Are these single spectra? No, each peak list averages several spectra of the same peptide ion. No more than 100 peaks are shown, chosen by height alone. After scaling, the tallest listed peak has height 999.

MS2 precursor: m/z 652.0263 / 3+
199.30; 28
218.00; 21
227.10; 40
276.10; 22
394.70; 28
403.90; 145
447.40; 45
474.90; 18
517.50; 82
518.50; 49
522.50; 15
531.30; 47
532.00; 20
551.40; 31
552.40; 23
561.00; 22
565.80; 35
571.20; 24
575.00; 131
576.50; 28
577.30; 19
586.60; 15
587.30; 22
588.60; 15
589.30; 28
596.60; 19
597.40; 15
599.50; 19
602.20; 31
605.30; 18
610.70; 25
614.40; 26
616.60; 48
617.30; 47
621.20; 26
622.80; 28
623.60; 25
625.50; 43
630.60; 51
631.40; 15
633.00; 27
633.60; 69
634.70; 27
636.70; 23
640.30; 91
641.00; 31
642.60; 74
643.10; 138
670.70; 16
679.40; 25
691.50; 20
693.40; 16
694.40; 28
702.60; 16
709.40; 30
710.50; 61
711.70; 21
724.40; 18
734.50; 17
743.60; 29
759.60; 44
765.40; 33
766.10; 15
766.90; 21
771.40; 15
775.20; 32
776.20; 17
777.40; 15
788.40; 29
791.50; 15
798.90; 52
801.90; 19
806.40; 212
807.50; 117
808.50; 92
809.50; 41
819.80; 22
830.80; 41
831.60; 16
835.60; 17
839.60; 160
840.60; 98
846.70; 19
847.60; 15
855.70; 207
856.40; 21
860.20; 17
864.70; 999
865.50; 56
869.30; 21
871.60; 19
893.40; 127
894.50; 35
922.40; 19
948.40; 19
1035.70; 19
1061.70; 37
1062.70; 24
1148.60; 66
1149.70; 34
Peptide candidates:
#1 LILEQIHTLSPGTFADAK (0.99)
PTMs: none | Share of listed intensity explained: 51% | Protein match: Transmembrane GTPase fzo1 (fzo1, Q9USY7)
Peak labels: [(227.10, "b_2+"), (403.90, "y_8++"), (531.30, "b_9++"), (551.40, "y_5+"), (575.00, "b_10++"), (622.80, "y_12++"), (643.10, "b_12-H2O++"), (679.40, "y_13++"), (709.40, "y_7+"), (710.50, "b_6+"), (788.40, "y_8-H2O+"), (806.40, "y_8+"), (807.50, "y_8+ M+1"), (855.70, "y_16-H2O++"), (864.70, "y_16++"), (893.40, "y_9+"), (894.50, "y_9+ M+1"), (1061.70, "b_9+"), (1062.70, "b_9+ M+1"), (1148.60, "b_10+"), (1149.70, "b_10+ M+1")]

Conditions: The sample analysed here came from Schizosaccharomyces pombe. Fragmentation = CID. Fragment tolerance: 0.5 m/z.